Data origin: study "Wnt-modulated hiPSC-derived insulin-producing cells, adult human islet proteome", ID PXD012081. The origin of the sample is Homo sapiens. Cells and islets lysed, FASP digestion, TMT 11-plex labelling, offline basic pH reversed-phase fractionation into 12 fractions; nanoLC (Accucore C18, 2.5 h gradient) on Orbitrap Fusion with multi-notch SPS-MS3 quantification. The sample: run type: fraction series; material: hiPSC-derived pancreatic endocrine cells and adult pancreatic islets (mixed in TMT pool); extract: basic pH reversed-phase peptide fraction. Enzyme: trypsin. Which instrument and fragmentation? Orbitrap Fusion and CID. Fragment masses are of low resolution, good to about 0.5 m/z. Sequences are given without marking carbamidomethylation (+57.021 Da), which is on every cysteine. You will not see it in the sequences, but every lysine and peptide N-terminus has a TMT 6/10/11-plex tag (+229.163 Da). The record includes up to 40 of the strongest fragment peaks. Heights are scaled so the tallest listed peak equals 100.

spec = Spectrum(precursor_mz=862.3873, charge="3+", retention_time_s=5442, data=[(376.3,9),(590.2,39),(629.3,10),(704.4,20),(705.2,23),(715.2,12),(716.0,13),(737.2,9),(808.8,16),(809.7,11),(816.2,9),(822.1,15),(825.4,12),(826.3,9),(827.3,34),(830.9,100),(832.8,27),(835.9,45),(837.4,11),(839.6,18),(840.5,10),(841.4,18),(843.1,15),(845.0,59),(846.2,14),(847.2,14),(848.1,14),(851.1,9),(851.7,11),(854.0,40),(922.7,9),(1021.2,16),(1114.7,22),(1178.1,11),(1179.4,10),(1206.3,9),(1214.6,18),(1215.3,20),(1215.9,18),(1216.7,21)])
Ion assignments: nothing assigned
Possible identities: not identified
Measured neutral mass: 2584.140 Da